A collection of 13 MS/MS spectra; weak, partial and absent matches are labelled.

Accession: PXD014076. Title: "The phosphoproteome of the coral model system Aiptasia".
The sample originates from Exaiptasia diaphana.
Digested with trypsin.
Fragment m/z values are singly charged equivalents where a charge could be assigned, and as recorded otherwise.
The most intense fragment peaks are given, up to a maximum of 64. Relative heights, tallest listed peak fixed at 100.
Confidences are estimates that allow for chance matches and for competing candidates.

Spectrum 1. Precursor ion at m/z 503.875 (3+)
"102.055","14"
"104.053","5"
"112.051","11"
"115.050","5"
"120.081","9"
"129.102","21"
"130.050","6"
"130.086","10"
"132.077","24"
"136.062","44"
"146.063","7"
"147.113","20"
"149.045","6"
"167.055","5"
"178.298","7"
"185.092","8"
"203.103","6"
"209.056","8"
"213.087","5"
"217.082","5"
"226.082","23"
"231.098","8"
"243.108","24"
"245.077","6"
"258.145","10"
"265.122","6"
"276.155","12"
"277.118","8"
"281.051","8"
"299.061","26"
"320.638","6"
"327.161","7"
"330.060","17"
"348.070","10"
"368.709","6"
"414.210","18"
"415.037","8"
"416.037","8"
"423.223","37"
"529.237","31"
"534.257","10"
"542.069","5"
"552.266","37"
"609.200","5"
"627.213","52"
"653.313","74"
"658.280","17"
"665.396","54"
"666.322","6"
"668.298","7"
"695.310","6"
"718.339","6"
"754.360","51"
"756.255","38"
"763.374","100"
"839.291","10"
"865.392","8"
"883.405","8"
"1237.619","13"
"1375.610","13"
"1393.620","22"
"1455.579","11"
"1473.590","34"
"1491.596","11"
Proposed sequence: SRS(+79.97)TDETTEFEK (tentative, 60%); S(+79.97)RSTDETTEFEK (doubtful, 35%); SRST(+79.97)DETTEFEK (doubtful, 5%)
Peaks accounted for for the leading candidate: {"102.055": "imm E", "120.081": "imm F", "129.102": "y1-H2O", "130.086": "y1-NH3", "147.113": "y1", "185.092": "int(TT-H2O)", "203.103": "int(TT)", "213.087": "int(ET-H2O)", "217.082": "int(TD)", "231.098": "int(ET)", "245.077": "int(DE)", "258.145": "y2-H2O", "265.122": "b5-H3PO4 2+", "276.155": "y2", "277.118": "int(EF)", "327.161": "y5 2+", "414.210": "b4-H3PO4", "423.223": "y3", "529.237": "b5-H3PO4", "534.257": "y4-H2O", "552.266": "y4", "609.200": "b5-H2O", "627.213": "b5", "653.313": "y5", "658.280": "b6-H3PO4", "754.360": "y6", "756.255": "b6", "839.291": "b7-H2O", "865.392": "y7-H2O", "883.405": "y7"}

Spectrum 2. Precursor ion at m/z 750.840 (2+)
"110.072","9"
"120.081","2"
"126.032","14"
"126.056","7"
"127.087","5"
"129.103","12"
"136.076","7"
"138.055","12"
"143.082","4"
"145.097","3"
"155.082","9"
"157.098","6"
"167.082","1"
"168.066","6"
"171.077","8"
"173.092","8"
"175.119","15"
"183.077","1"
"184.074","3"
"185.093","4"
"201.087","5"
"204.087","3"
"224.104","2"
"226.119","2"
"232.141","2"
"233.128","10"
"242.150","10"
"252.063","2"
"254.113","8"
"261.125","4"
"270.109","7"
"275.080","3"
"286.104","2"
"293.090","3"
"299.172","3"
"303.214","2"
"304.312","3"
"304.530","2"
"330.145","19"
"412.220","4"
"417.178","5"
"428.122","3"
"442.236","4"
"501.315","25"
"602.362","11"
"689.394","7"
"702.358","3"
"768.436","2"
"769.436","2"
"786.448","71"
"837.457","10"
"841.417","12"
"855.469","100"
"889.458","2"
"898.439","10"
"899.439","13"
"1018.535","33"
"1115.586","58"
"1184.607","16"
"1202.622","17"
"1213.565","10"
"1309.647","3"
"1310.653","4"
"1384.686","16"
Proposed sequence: EASPYS(+79.97)PSTPTKR (confident, 99%)
Peaks accounted for: {"136.076": "imm Y", "157.098": "int(SP-CO)", "167.082": "int(SP-H2O)", "173.092": "a2", "175.119": "y1", "183.077": "b2-H2O", "185.093": "int(SP)", "201.087": "b2", "233.128": "int(PY-CO)", "261.125": "int(PY)", "270.109": "b3-H2O", "303.214": "y2", "428.122": "int(PYS(+79.97))", "501.315": "y4", "602.362": "y5", "689.394": "y6", "768.436": "y7-H2O", "786.448": "y7", "855.469": "y8-H3PO4", "1018.535": "y9-H3PO4", "1115.586": "y10-H3PO4", "1202.622": "y11-H3PO4", "1213.565": "y10"}

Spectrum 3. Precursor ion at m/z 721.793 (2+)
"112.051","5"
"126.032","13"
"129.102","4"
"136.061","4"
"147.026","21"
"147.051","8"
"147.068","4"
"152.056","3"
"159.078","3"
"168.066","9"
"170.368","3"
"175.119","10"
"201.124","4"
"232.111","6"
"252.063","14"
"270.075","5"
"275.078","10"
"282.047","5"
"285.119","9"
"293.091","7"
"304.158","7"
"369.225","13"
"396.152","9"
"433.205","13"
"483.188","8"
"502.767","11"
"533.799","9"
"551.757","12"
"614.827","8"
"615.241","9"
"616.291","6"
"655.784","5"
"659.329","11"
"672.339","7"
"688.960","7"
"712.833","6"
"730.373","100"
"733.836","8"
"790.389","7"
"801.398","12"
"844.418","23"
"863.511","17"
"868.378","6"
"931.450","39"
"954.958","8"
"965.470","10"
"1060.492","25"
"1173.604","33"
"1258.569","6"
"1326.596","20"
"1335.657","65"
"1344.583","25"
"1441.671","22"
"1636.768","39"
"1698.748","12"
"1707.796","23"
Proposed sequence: NS(+79.97)TESNPSIEER (confident, 98%)
Peaks accounted for: {"175.119": "y1", "282.047": "b2", "285.119": "b3-H3PO4", "304.158": "y2", "433.205": "y3", "615.241": "b6-H3PO4", "616.291": "y5-NH3", "730.373": "y6", "844.418": "y7", "931.450": "y8", "1060.492": "y9"}

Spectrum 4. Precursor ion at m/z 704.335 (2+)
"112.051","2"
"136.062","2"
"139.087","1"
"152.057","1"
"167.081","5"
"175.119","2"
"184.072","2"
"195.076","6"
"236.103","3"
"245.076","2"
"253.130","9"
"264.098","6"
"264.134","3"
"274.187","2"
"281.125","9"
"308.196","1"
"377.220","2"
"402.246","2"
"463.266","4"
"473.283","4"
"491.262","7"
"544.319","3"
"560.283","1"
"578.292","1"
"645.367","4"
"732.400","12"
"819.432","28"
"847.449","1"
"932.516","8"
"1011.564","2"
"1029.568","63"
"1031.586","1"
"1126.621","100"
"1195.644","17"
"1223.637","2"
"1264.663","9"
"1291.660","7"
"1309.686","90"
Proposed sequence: NS(+79.97)PPISSTAAQVR (confident, 99%)
Peaks accounted for: {"175.119": "y1", "184.072": "b2-H3PO4", "274.187": "y2", "281.125": "b3-H3PO4", "308.196": "int(PPI)", "402.246": "y3", "473.283": "y4", "491.262": "b5-H3PO4", "544.319": "y5", "578.292": "b6-H3PO4", "645.367": "y6", "732.400": "y7", "819.432": "y8", "932.516": "y9", "1011.564": "y10-H2O", "1029.568": "y10", "1126.621": "y11", "1195.644": "y12-H3PO4"}

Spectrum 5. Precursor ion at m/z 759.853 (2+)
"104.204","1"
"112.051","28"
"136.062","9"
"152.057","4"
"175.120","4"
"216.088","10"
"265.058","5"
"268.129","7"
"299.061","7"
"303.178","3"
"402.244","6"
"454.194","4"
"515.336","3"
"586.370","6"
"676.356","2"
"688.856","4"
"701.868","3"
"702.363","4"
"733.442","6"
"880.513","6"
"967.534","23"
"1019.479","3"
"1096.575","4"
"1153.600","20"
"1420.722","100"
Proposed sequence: S(+79.97)PTGESFFAIVQR (confident, 99%)
Peaks accounted for: {"175.120": "y1", "265.058": "b2", "268.129": "b3-H3PO4", "303.178": "y2", "402.244": "y3", "454.194": "b5-H3PO4", "515.336": "y4", "586.370": "y5", "676.356": "y12 2+", "733.442": "y6", "880.513": "y7", "967.534": "y8", "1019.479": "b10-H3PO4", "1096.575": "y9", "1153.600": "y10"}

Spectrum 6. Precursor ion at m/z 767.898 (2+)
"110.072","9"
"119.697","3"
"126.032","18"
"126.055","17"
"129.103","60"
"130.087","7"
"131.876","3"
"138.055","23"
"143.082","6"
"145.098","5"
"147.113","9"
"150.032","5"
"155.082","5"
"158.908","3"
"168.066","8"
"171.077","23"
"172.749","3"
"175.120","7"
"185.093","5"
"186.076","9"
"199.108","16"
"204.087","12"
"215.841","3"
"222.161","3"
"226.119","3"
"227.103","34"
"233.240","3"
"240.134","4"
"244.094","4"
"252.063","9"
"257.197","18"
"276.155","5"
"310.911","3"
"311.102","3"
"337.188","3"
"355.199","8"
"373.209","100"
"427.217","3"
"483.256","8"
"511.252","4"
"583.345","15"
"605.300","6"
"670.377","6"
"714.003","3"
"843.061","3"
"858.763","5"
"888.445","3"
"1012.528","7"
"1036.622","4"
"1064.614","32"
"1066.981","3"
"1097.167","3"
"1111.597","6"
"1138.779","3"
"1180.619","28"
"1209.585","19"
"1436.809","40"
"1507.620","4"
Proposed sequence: KKS(+79.97)VDQVSPLPEK (confident, 99%)
Peaks accounted for: {"129.103": "y1-H2O", "130.087": "y1-NH3", "147.113": "y1", "257.197": "b2", "276.155": "y2", "355.199": "y3-H2O", "373.209": "y3", "583.345": "y5", "670.377": "y6", "1012.528": "y9", "1064.614": "b10-H3PO4", "1111.597": "y10", "1180.619": "y11-H3PO4"}

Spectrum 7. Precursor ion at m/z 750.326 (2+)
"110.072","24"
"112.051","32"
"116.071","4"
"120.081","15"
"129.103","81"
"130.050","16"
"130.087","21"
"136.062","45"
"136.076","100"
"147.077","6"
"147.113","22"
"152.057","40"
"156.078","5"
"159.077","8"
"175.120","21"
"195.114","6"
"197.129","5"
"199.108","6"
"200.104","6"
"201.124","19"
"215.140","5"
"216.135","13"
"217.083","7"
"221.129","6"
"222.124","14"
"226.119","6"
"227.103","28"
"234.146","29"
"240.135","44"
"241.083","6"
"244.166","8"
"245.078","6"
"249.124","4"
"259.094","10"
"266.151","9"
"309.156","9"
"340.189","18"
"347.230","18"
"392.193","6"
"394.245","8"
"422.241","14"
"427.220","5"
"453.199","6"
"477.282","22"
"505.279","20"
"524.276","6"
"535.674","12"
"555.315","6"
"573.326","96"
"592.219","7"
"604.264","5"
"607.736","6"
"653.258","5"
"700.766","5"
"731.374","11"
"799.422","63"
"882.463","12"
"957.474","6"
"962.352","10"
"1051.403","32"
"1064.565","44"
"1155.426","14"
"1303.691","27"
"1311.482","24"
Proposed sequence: (-17.03)-QKS(+79.97)LT(+79.97)PEPELSK (confident, 99%)
Peaks accounted for: {"129.103": "y1-H2O", "130.087": "y1-NH3", "147.113": "y1", "216.135": "y2-H2O", "222.124": "b2-H2O", "234.146": "y2", "240.135": "b2", "309.156": "b3-H3PO4", "340.189": "int(PEL)", "347.230": "y3", "422.241": "b4-H3PO4", "427.220": "int(PELS)", "453.199": "int(PEPE)", "555.315": "y5-H2O", "573.326": "y5", "799.422": "y7", "882.463": "y8-H3PO4"}

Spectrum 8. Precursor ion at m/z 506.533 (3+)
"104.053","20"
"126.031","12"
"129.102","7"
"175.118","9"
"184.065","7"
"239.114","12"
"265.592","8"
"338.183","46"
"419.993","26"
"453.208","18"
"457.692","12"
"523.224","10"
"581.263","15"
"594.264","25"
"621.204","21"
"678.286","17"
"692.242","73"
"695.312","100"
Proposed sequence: THS(+79.97)SQAMNQDYR (tentative, 60%); THSS(+79.97)QAMNQDYR (doubtful, 35%)
Peaks accounted for for the leading candidate: {"104.053": "imm M", "175.118": "y1", "239.114": "b2", "338.183": "y2", "453.208": "y3", "523.224": "b5-H3PO4", "581.263": "y4", "594.264": "b6-H3PO4", "621.204": "b5", "678.286": "y5-NH3", "692.242": "b6", "695.312": "y5"}

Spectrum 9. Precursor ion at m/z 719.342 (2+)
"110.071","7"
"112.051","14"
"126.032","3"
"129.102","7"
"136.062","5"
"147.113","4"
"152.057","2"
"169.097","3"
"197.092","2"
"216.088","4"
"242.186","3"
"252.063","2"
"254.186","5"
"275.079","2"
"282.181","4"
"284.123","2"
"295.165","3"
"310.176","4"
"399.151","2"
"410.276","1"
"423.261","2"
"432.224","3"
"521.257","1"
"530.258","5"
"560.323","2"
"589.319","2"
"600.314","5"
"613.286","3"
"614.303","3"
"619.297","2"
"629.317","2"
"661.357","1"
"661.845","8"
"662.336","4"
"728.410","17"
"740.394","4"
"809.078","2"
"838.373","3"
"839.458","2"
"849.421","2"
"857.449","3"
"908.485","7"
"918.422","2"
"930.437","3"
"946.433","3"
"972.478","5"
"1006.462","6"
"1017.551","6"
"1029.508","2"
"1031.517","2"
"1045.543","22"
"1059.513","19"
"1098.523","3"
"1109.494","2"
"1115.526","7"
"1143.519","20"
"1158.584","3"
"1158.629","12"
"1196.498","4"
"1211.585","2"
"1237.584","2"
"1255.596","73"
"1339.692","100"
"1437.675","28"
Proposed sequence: ISVS(+79.97)NEPAHLYK (tentative, 60%); IS(+79.97)VSNEPAHLYK (doubtful, 30%)
Peaks accounted for for the leading candidate: {"110.071": "imm H", "129.102": "y1-H2O", "147.113": "y1", "282.181": "b3-H2O", "310.176": "y2", "423.261": "y3", "560.323": "y4", "728.410": "y6", "857.449": "y7", "1237.584": "y10", "1437.675": "p"}

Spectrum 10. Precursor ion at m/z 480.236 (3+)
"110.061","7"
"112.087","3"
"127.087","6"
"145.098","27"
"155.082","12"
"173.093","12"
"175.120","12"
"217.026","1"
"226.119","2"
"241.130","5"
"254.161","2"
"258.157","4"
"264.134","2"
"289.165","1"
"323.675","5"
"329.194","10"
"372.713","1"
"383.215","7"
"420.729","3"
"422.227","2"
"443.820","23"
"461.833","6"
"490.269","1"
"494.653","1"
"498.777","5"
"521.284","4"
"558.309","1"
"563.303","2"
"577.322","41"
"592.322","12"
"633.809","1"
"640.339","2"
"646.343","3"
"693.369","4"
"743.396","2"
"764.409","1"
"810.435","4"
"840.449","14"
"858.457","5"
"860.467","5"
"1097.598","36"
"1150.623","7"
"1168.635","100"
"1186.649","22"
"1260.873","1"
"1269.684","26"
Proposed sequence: ATATRPPS(+79.97)PPHAR (confident, 99%)
Peaks accounted for: {"112.087": "imm R-NH3", "145.098": "a2", "155.082": "b2-H2O", "173.093": "b2", "175.120": "y1", "226.119": "b3-H2O", "254.161": "int(RP)", "258.157": "int(TR)", "289.165": "y5 2+", "323.675": "y6-H3PO4 2+", "329.194": "int(ATR)", "383.215": "y3", "420.729": "y8-H3PO4 2+", "498.777": "y9-H3PO4 2+", "577.322": "y5", "633.809": "y11 2+", "646.343": "y6-H3PO4", "743.396": "y7-H3PO4", "764.409": "b8-H3PO4", "840.449": "y8-H3PO4", "1097.598": "y10-H3PO4", "1168.635": "y11-H3PO4", "1269.684": "y12-H3PO4"}

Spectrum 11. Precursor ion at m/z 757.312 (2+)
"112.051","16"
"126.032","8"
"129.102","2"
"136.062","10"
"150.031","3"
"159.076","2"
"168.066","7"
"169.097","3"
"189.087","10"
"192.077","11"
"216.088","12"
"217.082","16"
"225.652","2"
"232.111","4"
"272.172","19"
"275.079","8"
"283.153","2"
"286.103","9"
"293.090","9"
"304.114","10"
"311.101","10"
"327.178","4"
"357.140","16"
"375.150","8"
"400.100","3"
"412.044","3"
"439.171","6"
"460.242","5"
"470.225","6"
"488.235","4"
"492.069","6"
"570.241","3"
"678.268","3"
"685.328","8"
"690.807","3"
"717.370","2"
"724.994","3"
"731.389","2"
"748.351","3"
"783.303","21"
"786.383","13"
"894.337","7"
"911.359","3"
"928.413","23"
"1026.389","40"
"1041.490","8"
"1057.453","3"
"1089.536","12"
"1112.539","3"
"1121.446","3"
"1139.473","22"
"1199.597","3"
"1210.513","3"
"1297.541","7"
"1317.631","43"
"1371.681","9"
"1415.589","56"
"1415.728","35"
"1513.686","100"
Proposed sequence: SESALDQSQES(+79.97)PR (confident, 99%)
Peaks accounted for: {"189.087": "a2", "217.082": "b2", "272.172": "y2", "286.103": "b3-H2O", "304.114": "b3", "357.140": "b4-H2O", "375.150": "b4", "439.171": "y3", "460.242": "a5", "470.225": "b5-H2O", "488.235": "b5", "570.241": "y9 2+", "685.328": "y6-H3PO4", "783.303": "y6", "894.337": "y7-NH3", "911.359": "y7", "1026.389": "y8", "1041.490": "y9-H3PO4", "1057.453": "b10-H2O", "1112.539": "y10-H3PO4", "1139.473": "y9", "1210.513": "y10", "1297.541": "y11"}

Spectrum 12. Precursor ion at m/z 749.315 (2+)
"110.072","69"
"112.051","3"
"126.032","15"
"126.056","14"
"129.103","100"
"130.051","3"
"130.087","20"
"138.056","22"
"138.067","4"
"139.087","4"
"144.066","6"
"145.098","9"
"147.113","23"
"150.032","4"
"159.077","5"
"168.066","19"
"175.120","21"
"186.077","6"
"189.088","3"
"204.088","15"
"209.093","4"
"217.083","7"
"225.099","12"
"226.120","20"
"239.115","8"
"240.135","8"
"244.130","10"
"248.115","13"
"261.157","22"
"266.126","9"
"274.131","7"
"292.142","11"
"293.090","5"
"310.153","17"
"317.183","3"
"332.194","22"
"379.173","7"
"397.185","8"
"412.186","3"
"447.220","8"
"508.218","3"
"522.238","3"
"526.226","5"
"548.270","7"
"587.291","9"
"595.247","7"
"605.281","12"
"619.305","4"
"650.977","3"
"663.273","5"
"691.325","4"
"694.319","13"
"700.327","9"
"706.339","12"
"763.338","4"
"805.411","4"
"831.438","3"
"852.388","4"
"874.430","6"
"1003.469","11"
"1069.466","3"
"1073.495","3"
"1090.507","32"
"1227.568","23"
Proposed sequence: ATHSES(+79.97)VSATDANK (confident, 99%)
Peaks accounted for: {"110.072": "imm H", "129.103": "y1-H2O", "130.087": "y1-NH3", "145.098": "a2", "147.113": "y1", "159.077": "int(SA)", "189.088": "int(SE-CO)", "217.083": "int(SE)", "225.099": "int(HS)", "239.115": "int(TH)", "244.130": "y2-NH3", "261.157": "y2", "292.142": "b3-H2O", "310.153": "b3", "332.194": "y3", "379.173": "b4-H2O", "397.185": "b4", "447.220": "y4", "508.218": "b5-H2O", "526.226": "b5", "548.270": "y5", "595.247": "b6-H3PO4", "619.305": "y6", "663.273": "y12 2+", "694.319": "b7-H3PO4", "700.327": "p-H3PO4 2+", "706.339": "y7", "805.411": "y8", "852.388": "b9-H3PO4", "874.430": "y9-H3PO4", "1003.469": "y10-H3PO4", "1090.507": "y11-H3PO4", "1227.568": "y12-H3PO4"}

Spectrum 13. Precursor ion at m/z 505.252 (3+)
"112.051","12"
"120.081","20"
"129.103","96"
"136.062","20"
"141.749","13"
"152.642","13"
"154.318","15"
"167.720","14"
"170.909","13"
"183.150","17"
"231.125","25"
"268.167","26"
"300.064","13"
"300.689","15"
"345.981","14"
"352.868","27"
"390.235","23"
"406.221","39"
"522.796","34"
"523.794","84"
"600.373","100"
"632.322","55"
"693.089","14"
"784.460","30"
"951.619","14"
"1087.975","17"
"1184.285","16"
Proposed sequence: KHS(+79.97)APEPSPLGVSK (fairly confident, 90%)
Peaks accounted for: {"129.103": "y1-H2O", "268.167": "int(PLG)", "300.689": "y6 2+", "390.235": "y4", "406.221": "b4-H3PO4", "600.373": "y6", "632.322": "b6-H3PO4", "784.460": "y8"}